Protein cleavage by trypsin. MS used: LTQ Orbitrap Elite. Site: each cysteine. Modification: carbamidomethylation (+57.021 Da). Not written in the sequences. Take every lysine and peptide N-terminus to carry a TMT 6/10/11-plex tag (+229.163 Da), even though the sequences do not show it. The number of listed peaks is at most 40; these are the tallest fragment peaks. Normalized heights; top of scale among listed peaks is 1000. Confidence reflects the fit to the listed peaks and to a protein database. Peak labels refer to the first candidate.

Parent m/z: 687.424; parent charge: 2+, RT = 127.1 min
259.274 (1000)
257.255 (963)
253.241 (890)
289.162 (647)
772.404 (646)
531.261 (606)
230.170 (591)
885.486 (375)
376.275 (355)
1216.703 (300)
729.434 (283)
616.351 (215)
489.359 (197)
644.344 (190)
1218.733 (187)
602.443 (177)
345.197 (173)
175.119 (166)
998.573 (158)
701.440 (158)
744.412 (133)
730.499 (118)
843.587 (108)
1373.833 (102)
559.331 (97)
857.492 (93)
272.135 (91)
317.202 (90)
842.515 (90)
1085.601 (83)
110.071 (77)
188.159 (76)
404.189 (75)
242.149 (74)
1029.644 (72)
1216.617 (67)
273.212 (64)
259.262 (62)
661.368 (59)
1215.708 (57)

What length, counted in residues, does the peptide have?
Residue count: 8.

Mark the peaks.
772.404 [b5] | 531.261 [b3] | 230.170 [whole tag] | 885.486 [b6] | 376.275 [y1] | 616.351 [a4] | 489.359 [y2] | 644.344 [b4] | 602.443 [y3] | 345.197 [b1] | 998.573 [b7] | 744.412 [a5] | 730.499 [y4] | 843.587 [y5] | 1373.833 [prec] | 857.492 [a6] | 317.202 [a1] | 1029.644 [y7]

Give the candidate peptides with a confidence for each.
- DADLQLIK, probability 0.99

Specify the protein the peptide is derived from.
threonine--tRNA ligase (MGAL_10B042601, A0A8B6C556), residues 142 to 149.

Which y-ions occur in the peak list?
y1, y2, y3, y4, y5 and y7.